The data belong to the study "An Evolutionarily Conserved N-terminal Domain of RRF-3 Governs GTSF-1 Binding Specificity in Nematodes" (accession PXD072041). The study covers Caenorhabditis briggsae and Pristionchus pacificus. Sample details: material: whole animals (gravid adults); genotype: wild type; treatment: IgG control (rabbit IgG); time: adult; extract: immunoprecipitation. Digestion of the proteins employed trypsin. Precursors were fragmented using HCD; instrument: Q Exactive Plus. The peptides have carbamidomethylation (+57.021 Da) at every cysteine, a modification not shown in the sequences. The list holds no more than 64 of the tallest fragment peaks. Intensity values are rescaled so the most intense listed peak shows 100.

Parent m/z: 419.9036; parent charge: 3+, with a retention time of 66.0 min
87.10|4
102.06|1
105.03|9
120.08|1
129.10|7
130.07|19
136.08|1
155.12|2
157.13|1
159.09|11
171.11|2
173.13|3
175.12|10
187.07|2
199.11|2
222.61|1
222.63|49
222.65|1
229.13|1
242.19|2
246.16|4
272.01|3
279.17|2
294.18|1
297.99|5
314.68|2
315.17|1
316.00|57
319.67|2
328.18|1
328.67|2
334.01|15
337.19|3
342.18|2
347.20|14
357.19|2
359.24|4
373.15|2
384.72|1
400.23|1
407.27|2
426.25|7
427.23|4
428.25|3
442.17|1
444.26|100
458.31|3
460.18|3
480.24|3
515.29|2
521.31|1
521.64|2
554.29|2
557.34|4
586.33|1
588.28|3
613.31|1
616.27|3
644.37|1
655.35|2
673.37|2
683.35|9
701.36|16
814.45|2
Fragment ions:
159.09,Imm-W
171.11,int(PT-CO)
175.12,y1
187.07,int(AD)
199.11,int(PT)
222.63,y4++
229.13,y2-NH3
242.19,b2
246.16,y2
279.17,y5++
315.17,int(KAD)
342.18,b6-H2O++
347.20,y3
373.15,int(ADW)
426.25,y4-H2O
427.23,y4-NH3
428.25,b4
444.26,y4
557.34,y5
644.37,y6
673.37,a6
683.35,b6-H2O
701.36,b6
814.45,b7
Top hit: LKADWSLPTAR
Confidence: 99%
PTMs: none | Chemical formula: C57H92N16O16 | Explained intensity: 58% | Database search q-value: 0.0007 | Observed mass: 1256.689 Da | Order not fixed by the main ion series: L1-K2, A3-D4